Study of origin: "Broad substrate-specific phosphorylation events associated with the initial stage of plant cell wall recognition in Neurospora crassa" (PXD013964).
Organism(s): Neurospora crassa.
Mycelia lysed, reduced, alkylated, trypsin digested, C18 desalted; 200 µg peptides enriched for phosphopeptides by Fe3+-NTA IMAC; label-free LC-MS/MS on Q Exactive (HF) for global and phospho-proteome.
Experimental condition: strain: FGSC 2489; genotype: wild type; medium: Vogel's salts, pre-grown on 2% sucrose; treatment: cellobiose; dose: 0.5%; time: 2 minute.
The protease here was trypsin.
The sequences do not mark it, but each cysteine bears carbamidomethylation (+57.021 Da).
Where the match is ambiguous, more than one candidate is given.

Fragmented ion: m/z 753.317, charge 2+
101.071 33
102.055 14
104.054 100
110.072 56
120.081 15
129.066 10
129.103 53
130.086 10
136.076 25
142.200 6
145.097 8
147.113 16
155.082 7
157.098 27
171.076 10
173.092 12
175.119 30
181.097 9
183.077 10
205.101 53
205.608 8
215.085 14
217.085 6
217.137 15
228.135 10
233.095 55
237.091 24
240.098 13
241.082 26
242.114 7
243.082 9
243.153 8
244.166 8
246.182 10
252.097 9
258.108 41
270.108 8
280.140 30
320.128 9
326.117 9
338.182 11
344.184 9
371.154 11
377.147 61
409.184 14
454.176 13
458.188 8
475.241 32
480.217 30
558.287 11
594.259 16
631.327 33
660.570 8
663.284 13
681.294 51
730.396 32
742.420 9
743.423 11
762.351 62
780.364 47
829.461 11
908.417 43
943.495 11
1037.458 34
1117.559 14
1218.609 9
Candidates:
1. AAHEANSVQEMTMS	confident
PTMs: none
Matched intensity: 40%
Cleavages seen: 9 of 13
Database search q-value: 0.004
Taxon: Neurospora crassa
Measured neutral mass: 1504.619 Da
Cleavage: one end was not made by the enzyme
Order not shown by the fragments: A1-H3, M11-T12, M13-S14
Assigned peaks:
- 101.07: Imm-Q
- 102.06: Imm-E
- 104.05: Imm-M
- 110.07: Imm-H
- 237.09: y2
- 280.14: b3
- 320.13: y3-18
- 409.18: b4
- 480.22: b5
- 594.26: b6
- 663.28: b7-18
- 681.29: b7
- 762.35: b8-18
- 780.36: b8
- 908.42: b9
- 1037.46: b10